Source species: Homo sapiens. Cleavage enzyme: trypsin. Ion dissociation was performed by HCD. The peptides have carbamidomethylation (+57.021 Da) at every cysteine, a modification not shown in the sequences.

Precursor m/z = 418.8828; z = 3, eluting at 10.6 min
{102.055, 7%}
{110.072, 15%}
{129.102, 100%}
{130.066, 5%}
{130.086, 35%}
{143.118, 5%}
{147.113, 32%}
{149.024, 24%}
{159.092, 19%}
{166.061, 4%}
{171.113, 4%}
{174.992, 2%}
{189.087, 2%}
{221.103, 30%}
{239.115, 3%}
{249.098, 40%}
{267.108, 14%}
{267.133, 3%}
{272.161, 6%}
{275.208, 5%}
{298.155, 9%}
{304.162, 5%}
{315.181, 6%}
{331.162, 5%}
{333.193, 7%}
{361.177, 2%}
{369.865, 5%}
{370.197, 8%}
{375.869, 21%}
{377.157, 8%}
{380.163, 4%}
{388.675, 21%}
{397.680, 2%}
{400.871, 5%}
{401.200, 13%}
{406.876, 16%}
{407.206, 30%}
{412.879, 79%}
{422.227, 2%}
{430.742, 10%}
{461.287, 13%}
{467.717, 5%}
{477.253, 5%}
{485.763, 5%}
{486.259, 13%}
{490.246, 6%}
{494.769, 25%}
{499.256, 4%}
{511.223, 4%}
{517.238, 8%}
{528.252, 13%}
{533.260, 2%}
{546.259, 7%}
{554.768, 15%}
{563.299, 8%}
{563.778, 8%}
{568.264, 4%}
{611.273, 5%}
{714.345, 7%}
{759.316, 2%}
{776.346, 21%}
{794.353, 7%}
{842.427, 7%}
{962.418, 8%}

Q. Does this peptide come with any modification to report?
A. No modification to report.

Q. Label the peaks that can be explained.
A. y1 = 147.113; y2 = 275.208; y3 = 461.287; y6 2+ = 430.742; y7 2+ = 494.769; y8 2+ = 563.299; y8 3+ = 375.869; b2 = 267.108; b6 = 794.353; b6 2+ = 397.680; b8 2+ = 554.768; y1-H2O = 129.102; y1-NH3 = 130.086; y6-NH3 2+ = 422.227; y7-H2O 2+ = 485.763; y7-NH3 2+ = 486.259; b2-H2O = 249.098; b3-H2O = 377.157; b4-H2O = 533.260; b4-H2O 2+ = 267.133; b5-H2O 2+ = 331.162; b6-H2O = 776.346; b6-H2O 2+ = 388.675; b7-H2O = 962.418; b8-NH3 2+ = 546.259; a1 = 102.055; a2 = 239.115; prec-H2O 3+ = 412.879; int(WK) = 315.181; int(QRQD) = 528.252; immonium H = 110.072; immonium W = 159.092

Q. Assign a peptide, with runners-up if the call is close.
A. EHQRQDWKK
Posterior probability: 99%